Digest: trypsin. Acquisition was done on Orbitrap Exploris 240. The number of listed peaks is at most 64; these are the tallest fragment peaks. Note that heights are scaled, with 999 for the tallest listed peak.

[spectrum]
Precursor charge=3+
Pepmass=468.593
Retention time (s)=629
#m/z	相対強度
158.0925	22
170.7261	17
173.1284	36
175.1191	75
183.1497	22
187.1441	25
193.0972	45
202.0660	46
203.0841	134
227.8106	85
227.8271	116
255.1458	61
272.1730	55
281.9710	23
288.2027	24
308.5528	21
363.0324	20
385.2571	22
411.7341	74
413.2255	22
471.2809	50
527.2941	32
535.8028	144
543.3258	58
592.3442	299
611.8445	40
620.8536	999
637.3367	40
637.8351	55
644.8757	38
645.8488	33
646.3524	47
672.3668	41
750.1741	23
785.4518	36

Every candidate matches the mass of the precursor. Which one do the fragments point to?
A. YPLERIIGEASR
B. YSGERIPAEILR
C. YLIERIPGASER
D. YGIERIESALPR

It is D, YGIERIESALPR. The number of matched b and y ions is 2 for A, 3 for B, 2 for C and 10 for D.

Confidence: 99%
What each peak is: 158.0925 (y1-NH3); 175.1191 (y1); 193.0972 (a2); 203.0841 (b2-H2O); 255.1458 (y2-NH3); 272.1730 (y2); 385.2571 (y3); 471.2809 (y8++); 527.2941 (y9-NH3++); 535.8028 (y9++); 543.3258 (y5); 592.3442 (y10++); 611.8445 (y11-H2O++); 620.8536 (y11++); 672.3668 (y6); 785.4518 (y7)